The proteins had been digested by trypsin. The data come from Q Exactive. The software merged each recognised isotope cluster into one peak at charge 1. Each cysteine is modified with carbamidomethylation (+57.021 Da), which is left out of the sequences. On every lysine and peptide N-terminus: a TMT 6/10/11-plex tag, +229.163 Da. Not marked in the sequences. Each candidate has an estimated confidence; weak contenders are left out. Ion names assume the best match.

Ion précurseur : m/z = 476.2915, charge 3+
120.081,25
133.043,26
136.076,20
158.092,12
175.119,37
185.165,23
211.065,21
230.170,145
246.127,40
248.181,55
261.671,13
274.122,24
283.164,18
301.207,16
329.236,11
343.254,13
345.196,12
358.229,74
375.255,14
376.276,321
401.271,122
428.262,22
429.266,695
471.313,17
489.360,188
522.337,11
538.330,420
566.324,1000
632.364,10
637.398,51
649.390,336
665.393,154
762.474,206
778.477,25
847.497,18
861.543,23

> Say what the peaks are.
ion	m/z
y1	376.276
y2	489.360
y3	649.390
y4	762.474
y5	861.543
b1	301.207
b2	358.229
b3	429.266
b4	566.324
b5	665.393
b6	778.477
y3-NH3	632.364
a3	401.271
a4	538.330
a5	637.398
LC-CO internal	246.127
LC internal	274.122
imm. C(cam)	133.043
whole tag	230.170

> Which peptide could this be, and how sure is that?
1. AGAHVLCIK - 99%

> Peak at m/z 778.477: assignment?
The peak at m/z 778.477 belongs to b6, i.e. the first 6 residues (AGAHVL), charge 1+.

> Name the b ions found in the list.
b1, b2, b3, b4, b5 and b6.